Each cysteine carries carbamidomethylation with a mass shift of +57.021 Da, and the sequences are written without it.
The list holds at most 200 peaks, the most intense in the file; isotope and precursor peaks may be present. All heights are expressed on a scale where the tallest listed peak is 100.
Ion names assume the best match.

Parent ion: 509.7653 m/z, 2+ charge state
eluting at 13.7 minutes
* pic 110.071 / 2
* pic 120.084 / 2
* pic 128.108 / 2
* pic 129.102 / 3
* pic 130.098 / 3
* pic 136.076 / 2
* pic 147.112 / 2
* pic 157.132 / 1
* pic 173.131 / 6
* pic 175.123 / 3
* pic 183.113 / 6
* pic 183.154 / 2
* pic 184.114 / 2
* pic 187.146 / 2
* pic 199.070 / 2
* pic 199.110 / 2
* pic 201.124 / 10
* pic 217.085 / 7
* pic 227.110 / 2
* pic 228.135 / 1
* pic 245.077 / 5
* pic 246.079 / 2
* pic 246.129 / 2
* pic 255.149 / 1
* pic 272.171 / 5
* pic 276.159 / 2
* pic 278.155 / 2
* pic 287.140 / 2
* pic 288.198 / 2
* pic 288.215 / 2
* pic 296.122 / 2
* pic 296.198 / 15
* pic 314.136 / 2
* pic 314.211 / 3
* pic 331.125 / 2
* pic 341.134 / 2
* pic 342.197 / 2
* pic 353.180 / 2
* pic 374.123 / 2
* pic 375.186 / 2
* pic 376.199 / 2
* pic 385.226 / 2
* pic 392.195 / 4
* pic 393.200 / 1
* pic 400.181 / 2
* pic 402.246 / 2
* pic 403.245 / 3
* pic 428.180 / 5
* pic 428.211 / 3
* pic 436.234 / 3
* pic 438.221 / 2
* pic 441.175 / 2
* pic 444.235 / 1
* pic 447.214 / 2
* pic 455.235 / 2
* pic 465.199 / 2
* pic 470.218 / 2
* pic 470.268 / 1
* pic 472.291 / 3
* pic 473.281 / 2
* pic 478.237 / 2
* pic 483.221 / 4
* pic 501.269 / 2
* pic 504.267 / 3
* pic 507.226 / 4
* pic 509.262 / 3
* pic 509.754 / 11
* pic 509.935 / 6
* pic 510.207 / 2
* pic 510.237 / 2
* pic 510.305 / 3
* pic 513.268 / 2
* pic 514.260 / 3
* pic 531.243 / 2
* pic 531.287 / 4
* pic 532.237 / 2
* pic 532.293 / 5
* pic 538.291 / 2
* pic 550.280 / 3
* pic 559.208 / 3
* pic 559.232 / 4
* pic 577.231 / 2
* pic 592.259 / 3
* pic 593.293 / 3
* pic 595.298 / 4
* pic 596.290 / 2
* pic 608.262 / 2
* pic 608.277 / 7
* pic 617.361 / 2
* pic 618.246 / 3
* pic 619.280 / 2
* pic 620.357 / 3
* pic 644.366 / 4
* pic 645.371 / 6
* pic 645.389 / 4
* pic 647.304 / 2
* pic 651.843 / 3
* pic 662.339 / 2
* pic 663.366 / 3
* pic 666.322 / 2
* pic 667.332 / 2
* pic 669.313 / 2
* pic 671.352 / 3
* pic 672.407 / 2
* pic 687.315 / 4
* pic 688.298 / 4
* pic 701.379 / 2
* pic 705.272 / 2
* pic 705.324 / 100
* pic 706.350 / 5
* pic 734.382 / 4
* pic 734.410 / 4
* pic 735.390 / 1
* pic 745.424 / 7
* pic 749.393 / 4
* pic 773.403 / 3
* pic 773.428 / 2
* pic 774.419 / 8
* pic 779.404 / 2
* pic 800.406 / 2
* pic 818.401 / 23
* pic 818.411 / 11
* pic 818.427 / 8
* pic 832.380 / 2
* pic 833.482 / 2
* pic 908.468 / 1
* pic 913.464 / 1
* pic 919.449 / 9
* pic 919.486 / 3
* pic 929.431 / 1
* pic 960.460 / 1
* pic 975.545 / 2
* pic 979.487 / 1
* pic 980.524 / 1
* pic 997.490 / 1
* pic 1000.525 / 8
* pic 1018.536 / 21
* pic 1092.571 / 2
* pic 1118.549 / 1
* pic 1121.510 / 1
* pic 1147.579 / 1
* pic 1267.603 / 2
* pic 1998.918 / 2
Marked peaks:
y1-H2O	129.102
y1	147.112
a2	173.131
b2-H2O	183.113
b2	201.124
y2	278.155
y5-NH3++	296.122
b3-H2O	296.198
int. PTD	314.136
b3	314.211
int. TDN	331.125
y3	392.195
y3 M+1	393.200
int. PTDN	428.180
y4	507.226
y5	608.277
y6-H2O	687.315
y6-NH3	688.298
y6	705.324
y7-H2O	800.406
y7	818.411
y8	919.449
Best candidate: VTLPTDNMK (almost certain, 99%)
Formula: C43H75N11O15S; Calculated mass: 1017.5165 Da; Precursor mass error: -0.4 ppm; Explained intensity: 36%; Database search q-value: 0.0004; Precursor neutral mass: 1017.516 Da
Probably co-isolated: HQAVLAEIAGHEPR, 3+, precursor 509.94. Ions: y2 272.171, b4 436.234, y5 595.298, b6 620.357, b7 749.393

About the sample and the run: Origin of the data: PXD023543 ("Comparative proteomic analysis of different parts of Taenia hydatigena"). The sample is from Taenia hydatigena. The study compares the proteomes of two parts of the larval cyst (Cysticercus tenuicollis) of the canine tapeworm Taenia hydatigena: the scolex (CS) and the cyst without the scolex (CWS). The cysts were collected from the mesentery of slaughtered sheep and profiled by label-free LC-MS/MS, with selected proteins validated by Western blotting. The proteins underwent trypsin digestion. Instrument = TripleTOF 5600.